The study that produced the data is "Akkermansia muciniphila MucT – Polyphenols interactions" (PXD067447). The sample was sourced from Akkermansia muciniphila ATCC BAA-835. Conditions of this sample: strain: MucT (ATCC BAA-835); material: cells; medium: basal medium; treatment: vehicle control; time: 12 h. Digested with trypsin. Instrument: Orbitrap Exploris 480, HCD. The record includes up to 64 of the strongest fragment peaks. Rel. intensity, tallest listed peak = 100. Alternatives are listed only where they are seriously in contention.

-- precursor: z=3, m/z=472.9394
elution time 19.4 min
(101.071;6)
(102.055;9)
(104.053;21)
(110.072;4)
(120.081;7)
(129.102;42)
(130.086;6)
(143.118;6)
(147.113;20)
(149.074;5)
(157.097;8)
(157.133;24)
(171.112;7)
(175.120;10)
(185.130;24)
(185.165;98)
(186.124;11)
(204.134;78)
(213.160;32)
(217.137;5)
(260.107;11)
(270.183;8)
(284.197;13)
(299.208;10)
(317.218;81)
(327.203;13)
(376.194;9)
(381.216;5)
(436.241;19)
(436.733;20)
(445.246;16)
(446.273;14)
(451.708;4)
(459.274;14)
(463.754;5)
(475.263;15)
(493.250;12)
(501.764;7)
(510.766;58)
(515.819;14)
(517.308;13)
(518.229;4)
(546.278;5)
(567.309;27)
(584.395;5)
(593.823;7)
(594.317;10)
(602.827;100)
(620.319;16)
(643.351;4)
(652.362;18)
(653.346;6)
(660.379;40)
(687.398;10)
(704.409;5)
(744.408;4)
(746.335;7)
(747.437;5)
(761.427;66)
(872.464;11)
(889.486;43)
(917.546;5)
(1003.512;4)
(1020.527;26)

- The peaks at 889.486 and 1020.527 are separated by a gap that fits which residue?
  A residue mass of 131.040, that of methionine (M), matches the observed gap of 131.041.

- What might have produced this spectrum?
  LVALMQTGKVNSR
ID confidence: 99%

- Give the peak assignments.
  175.120 y1+
376.194 y3+
475.263 y4+
660.379 y6+
761.427 y7+
381.216 y7++
889.486 y8+
445.246 y8++
1020.527 y9+
510.766 y9++
567.309 y10++
602.827 y11++
652.362 y12++
213.160 b2+
284.197 b3+
643.351 y6-NH3+
744.408 y7-NH3+
872.464 y8-NH3+
436.241 y8-H2O++
436.733 y8-NH3++
501.764 y9-H2O++
593.823 y11-H2O++
594.317 y11-NH3++
185.165 a2+
143.118 int. VA-CO
157.133 int. AL-CO
171.112 int. VA
185.130 int. AL
186.124 int. GK
260.107 int. MQ
101.071 imm. Q
104.053 imm. M

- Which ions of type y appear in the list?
  y1, y3, y4, y6, y7, y8, y9, y10, y11 and y12.